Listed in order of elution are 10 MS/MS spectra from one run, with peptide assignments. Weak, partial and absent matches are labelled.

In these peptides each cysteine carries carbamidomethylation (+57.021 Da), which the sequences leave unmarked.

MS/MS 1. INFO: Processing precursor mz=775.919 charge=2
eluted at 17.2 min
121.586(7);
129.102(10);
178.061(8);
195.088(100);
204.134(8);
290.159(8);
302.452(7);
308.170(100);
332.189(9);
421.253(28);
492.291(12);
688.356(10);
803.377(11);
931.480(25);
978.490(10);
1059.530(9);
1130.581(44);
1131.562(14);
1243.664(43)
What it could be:
1. GHILAQKDDIQQGK [almost certain]
PTMs: none; Formula: C66H111N21O22; Explained intensity: 92%; Backbone bonds with an ion: 10 of 13; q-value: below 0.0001; Order taken from the database: G1-H2, I10-Q11, G13-K14
Fragment assignments: 204.134 = y2 +GK; 332.189 = y3 +Q; 688.356 = y6 +DIQ; 803.377 = y7 +D; 931.480 = y8 +K; 1059.530 = y9 +Q; 1130.581 = y10 +A; 1243.664 = y11 +L; 195.088 = b2 +GH; 308.170 = b3 +I; 421.253 = b4 +L; 492.291 = b5 +A; 978.490 = b9; 129.102 = y1-H2O; 290.159 = b3-H2O

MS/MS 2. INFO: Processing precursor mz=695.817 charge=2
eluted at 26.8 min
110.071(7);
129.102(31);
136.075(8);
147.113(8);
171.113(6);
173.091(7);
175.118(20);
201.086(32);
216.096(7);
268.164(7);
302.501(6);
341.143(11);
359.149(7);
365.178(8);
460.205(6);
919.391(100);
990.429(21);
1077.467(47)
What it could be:
1. EAISAPTEECQR [highly likely]
PTMs: only the fixed ones; Formula: C55H91N17O23S; Explained intensity: 69%; Backbone bonds with an ion: 5 of 11; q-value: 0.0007; Order taken from the database: E1-A2, P6-Q11
Fragment assignments: 175.118 = y1 +R; 919.391 = y7; 460.205 = y7^2; 990.429 = y8 +A; 1077.467 = y9 +S; 201.086 = b2 +EA; 173.091 = a2

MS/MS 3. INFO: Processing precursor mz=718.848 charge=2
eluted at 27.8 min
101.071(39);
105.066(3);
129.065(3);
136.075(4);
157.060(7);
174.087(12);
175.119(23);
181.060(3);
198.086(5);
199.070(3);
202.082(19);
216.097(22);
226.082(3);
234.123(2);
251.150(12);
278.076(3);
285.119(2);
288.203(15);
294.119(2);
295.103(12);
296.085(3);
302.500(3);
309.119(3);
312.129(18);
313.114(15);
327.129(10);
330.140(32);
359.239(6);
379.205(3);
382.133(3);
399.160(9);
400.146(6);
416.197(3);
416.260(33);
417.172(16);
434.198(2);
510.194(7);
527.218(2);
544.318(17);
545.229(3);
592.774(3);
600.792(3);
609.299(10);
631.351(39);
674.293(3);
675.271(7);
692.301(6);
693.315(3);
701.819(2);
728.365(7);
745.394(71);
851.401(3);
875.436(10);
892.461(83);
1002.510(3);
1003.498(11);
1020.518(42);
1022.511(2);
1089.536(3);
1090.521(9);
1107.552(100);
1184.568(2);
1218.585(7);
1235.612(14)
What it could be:
1. NSQSQFNSQGALR [almost certain]
PTMs: none; Formula: C58H93N21O22; Explained intensity: 86%; Backbone bonds with an ion: 11 of 12; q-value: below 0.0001; Order taken from the database: N1-S2
Fragment assignments: 175.119 = y1 +R; 288.203 = y2 +L; 359.239 = y3 +A; 416.260 = y4 +G; 544.318 = y5 +Q; 631.351 = y6 +S; 745.394 = y7 +N; 892.461 = y8 +F; 1020.518 = y9 +Q; 1107.552 = y10 +S; 1235.612 = y11 +Q; 202.082 = b2 +NS; 330.140 = b3 +Q; 417.172 = b4 +S; 545.229 = b5 +Q; 692.301 = b6 +F; 728.365 = y7-NH3; 875.436 = y8-NH3; 1002.510 = y9-H2O; 1003.498 = y9-NH3; 1089.536 = y10-H2O; 1090.521 = y10-NH3; 1218.585 = y11-NH3; 609.299 = y11-H2O^2; 312.129 = b3-H2O; 313.114 = b3-NH3; 399.160 = b4-H2O; 400.146 = b4-NH3; 527.218 = b5-H2O; 674.293 = b6-H2O; 675.271 = b6-NH3; 174.087 = a2; 129.065 = internal GA; 198.086 = internal SQ-H2O; 216.097 = internal SQ; 101.071 = immonium Q

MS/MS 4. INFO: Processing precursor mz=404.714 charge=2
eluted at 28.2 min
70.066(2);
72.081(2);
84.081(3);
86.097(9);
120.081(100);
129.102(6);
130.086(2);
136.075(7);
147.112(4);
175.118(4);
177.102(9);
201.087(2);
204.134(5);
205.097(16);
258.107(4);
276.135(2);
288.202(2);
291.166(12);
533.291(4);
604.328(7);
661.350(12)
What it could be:
1. FGAELSGK [almost certain]
PTMs: none; Formula: C36H57N9O12; Explained intensity: 93%; Backbone bonds with an ion: 6 of 7; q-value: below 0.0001; Order taken from the database: E4-L5
Fragment assignments: 147.112 = y1 +K; 204.134 = y2 +G; 291.166 = y3 +S; 533.291 = y5 +EL; 604.328 = y6 +A; 661.350 = y7 +G; 205.097 = b2 +FG; 276.135 = b3 +A; 129.102 = y1-H2O; 130.086 = y1-NH3; 177.102 = a2; 201.087 = internal AE; 258.107 = internal GAE; 84.081 = immonium K-NH3; 86.097 = immonium L/I; 120.081 = immonium F

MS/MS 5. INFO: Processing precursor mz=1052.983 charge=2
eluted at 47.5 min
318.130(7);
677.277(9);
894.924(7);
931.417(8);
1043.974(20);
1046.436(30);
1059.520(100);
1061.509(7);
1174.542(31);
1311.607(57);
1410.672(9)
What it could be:
1. STEFTEVHDPATNEVICR [highly likely]
PTMs: only the fixed ones; Formula: C88H137N25O33S; Explained intensity: 95%; Backbone bonds with an ion: 5 of 17; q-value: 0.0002; Order taken from the database: S1-E3, F4-E6, P10-R18
Fragment assignments: 1059.520 = y9; 1174.542 = y10 +D; 1311.607 = y11 +H; 1410.672 = y12 +V; 318.130 = b3 +STE; 931.417 = b8; 1046.436 = b9 +D; 677.277 = b6-H2O; 1043.974 = p-H2O^2

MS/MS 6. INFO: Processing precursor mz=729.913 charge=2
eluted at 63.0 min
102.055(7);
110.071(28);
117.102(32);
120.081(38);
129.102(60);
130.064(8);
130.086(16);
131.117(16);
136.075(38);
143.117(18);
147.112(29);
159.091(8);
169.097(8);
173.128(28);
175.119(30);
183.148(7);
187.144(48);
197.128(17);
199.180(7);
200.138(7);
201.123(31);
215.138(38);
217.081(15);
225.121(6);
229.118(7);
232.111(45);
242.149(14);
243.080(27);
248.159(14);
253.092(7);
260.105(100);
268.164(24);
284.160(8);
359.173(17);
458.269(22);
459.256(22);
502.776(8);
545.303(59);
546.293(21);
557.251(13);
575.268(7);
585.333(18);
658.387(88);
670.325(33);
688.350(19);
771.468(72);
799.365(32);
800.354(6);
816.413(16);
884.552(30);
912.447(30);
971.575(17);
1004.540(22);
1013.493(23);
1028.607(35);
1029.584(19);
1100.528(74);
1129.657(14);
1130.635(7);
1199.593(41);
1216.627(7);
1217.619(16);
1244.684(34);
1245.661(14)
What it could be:
1. ITDTGSLIISPVSR [almost certain]
PTMs: none; Formula: C63H111N17O22; Explained intensity: 34%; Backbone bonds with an ion: 10 of 13; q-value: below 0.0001; Order taken from the database: I1-T2, P11-S13
Fragment assignments: 175.119 = y1 +R; 458.269 = y4 +PVS; 545.303 = y5 +S; 658.387 = y6 +I; 771.468 = y7 +I; 884.552 = y8 +L; 971.575 = y9 +S; 1028.607 = y10 +G; 1129.657 = y11 +T; 1244.684 = y12 +D; 215.138 = b2 +IT; 575.268 = b6; 688.350 = b7 +L; 197.128 = b2-H2O; 557.251 = b6-H2O; 187.144 = a2; 284.160 = internal SPV
Likely co-fragmented peptide: VCVSTIESGFMTK, 2+, precursor 729.85. Ions: 147.112 = y1; 248.159 = y2; 260.105 = b2; 359.173 = b3; 670.325 = y6; 799.365 = y7; 912.447 = y8; 1013.493 = y9; 1100.528 = y10; 1199.593 = y11

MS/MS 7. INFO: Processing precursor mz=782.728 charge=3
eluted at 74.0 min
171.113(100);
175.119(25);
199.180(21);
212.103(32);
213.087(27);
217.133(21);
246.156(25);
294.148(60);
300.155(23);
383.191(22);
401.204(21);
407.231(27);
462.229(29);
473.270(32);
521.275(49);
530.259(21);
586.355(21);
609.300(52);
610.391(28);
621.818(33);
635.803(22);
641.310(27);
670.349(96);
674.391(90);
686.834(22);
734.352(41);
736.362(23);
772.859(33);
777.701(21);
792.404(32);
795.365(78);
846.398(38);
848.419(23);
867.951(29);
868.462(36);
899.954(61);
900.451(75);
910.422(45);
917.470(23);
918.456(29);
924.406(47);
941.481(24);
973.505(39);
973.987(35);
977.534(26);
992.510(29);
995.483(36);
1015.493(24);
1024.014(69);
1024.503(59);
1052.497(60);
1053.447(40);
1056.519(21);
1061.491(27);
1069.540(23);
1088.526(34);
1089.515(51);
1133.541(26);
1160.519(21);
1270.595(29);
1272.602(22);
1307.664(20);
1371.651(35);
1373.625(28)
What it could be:
1. GLETFSQLVTHSENEPGLIM(+15.99)K [almost certain]
PTMs: oxidation on M20; Formula: C102H164N26O35S; Explained intensity: 40%; Backbone bonds with an ion: 12 of 20; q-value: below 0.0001; Order taken from the database: G1-L2, S6-Q7, L8-V9, S12-E13, N14-E15, P16-L18, M20-K21
Fragment assignments: 294.148 = y2 +M(+15.99)K; 407.231 = y3 +I; 674.391 = y6 +PGL; 917.470 = y8 +NE; 1133.541 = y10 +SE; 1270.595 = y11 +H; 635.803 = y11^2; 1371.651 = y12 +T; 792.404 = y14^2 +LV; 899.954 = y16^2 +SQ; 973.505 = y17^2 +F; 1024.014 = y18^2 +T; 1088.526 = y19^2 +E; 171.113 = b2 +GL; 300.155 = b3 +E; 401.204 = b4 +T; 610.391 = y6-CH4SO; 900.451 = y8-NH3; 1307.664 = y12-CH4SO; 867.951 = y16-CH4SO^2; 941.481 = y17-CH4SO^2; 1015.493 = y18-NH3^2; 383.191 = b4-H2O; 530.259 = b5-H2O
Likely co-fragmented peptide: AFVHWYVGEGM(+15.99)EEGEFSEAR, 3+, precursor 782.68. Ions: 175.119 = y1; 246.156 = y2; 462.229 = y4; 609.300 = y5; 795.365 = y7; 924.406 = y8; 1053.447 = y9; 1089.515 = b9

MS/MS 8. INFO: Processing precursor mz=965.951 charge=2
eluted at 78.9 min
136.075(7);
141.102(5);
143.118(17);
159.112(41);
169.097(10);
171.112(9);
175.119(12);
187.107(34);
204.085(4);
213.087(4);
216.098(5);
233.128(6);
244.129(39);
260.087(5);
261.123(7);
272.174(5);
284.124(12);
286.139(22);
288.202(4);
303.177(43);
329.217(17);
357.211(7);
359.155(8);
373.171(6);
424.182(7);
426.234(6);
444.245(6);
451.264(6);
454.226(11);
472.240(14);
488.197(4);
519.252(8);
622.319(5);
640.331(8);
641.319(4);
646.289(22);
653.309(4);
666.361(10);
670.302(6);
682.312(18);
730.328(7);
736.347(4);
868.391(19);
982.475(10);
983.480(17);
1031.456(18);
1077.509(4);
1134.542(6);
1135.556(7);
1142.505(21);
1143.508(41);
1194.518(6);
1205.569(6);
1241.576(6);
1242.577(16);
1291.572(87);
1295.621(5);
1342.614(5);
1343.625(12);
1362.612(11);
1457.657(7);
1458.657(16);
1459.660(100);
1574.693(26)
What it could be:
1. SVGIDPAPYYWYTDQR [almost certain]
PTMs: none; Formula: C90H123N21O27; Explained intensity: 71%; Backbone bonds with an ion: 13 of 15; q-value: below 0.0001; Order taken from the database: S1-V2, T13-D14
Fragment assignments: 175.119 = y1 +R; 303.177 = y2 +Q; 519.252 = y4 +TD; 682.312 = y5 +Y; 868.391 = y6 +W; 1031.456 = y7 +Y; 1194.518 = y8 +Y; 1291.572 = y9 +P; 646.289 = y9^2; 1362.612 = y10 +A; 1459.660 = y11 +P; 730.328 = y11^2; 1574.693 = y12 +D; 187.107 = b2 +SV; 244.129 = b3 +G; 357.211 = b4 +I; 472.240 = b5 +D; 640.331 = b7 +PA; 169.097 = b2-H2O; 454.226 = b5-H2O; 622.319 = b7-H2O; 159.112 = a2; 329.217 = a4; 444.245 = a5; 143.118 = internal GI-CO; 171.112 = internal GI; 213.087 = internal DP; 233.128 = internal PY-CO; 261.123 = internal PY; 284.124 = internal DPA; 286.139 = internal GID; 136.075 = immonium Y
Likely co-fragmented peptide: VSDGLDTVCGCVSQYLR, 2+, precursor 964.94. Ions: 288.202 = y2; 359.155 = b4; 451.264 = y3; 982.475 = y8; 1142.505 = y9; 1241.576 = y10; 1342.614 = y11; 1457.657 = y12

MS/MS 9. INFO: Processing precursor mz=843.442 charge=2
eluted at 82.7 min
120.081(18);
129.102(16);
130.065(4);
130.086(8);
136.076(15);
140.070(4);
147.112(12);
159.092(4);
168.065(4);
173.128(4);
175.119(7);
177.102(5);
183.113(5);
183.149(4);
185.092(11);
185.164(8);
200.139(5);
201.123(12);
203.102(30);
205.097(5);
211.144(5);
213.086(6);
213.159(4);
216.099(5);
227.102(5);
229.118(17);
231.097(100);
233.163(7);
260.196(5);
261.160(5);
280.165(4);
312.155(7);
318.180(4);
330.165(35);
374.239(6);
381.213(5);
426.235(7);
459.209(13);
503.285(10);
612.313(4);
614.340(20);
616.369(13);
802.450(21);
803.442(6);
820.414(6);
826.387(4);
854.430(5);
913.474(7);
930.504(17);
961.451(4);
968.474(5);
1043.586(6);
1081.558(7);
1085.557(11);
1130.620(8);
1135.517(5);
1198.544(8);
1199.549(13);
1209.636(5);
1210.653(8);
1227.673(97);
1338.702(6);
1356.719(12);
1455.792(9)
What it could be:
1. TEVEPSIQWLENLK [almost certain]
PTMs: none; Formula: C76H120N18O25; Explained intensity: 73%; Backbone bonds with an ion: 12 of 13; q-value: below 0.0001; Order taken from the database: T1-E2
Fragment assignments: 147.112 = y1 +K; 260.196 = y2 +L; 374.239 = y3 +N; 503.285 = y4 +E; 616.369 = y5 +L; 802.450 = y6 +W; 930.504 = y7 +Q; 1043.586 = y8 +I; 1130.620 = y9 +S; 1227.673 = y10 +P; 614.340 = y10^2; 1356.719 = y11 +E; 1455.792 = y12 +V; 231.097 = b2 +TE; 330.165 = b3 +V; 459.209 = b4 +E; 129.102 = y1-H2O; 130.086 = y1-NH3; 913.474 = y7-NH3; 1210.653 = y10-NH3; 1338.702 = y11-H2O; 213.086 = b2-H2O; 312.155 = b3-H2O; 203.102 = a2; 173.128 = internal SI-CO; 183.113 = internal SI-H2O; 185.092 = internal PS; 201.123 = internal SI; 227.102 = internal EP; 229.118 = internal EV; 426.235 = internal PSIQ; 612.313 = internal PSIQW; 159.092 = immonium W

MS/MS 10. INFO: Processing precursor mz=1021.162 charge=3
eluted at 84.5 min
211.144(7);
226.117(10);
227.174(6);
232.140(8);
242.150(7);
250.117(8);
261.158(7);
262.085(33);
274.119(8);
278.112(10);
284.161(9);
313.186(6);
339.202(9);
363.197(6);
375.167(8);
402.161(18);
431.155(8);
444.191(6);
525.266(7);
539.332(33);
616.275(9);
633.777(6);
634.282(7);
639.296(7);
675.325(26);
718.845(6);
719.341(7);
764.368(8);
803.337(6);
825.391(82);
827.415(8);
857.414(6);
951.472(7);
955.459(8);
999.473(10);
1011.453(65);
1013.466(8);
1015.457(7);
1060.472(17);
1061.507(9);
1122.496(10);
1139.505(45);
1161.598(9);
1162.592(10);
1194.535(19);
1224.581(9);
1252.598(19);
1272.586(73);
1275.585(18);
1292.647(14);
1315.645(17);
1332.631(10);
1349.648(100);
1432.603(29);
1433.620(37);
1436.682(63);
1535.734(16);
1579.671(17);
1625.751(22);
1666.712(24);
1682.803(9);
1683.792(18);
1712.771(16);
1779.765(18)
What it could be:
1. GKPEGM(+15.99)PFQMFIFVSPIQGEPMAYTSR [more likely than not]
2. GKPEGMPFQM(+15.99)FIFVSPIQGEPMAYTSR [less likely]
Fragment assignments under the best match: 363.197 = y3 +TSR; 825.391 = y7; 1011.453 = y9 +GE; 1139.505 = y10 +Q; 1252.598 = y11 +I; 1349.648 = y12 +P; 675.325 = y12^2; 1436.682 = y13 +S; 718.845 = y13^2; 1535.734 = y14 +V; 1682.803 = y15 +F; 616.275 = b6; 633.777 = b11^2; 1122.496 = y10-NH3; 1332.631 = y12-NH3; 226.117 = b5-H2O^2; 1315.645 = b12-CH4SO; 1224.581 = b22-NH3^2; 211.144 = internal PI; 242.150 = internal IQ; 261.158 = internal FI; 284.161 = internal VSP; 339.202 = internal PIQ; 431.155 = internal PEGM(+15.99); 525.266 = internal PIQGE; 634.282 = b11^2 M+1; 719.341 = y13^2 M+1

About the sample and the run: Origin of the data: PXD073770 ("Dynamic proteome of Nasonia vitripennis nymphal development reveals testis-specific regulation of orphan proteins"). The sample was obtained from Nasonia vitripennis. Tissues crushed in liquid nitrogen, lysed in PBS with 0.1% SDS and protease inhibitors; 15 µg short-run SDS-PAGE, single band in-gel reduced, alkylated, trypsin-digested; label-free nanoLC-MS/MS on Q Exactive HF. Peptides were produced with trypsin as the protease. Acquired on Q Exactive HF.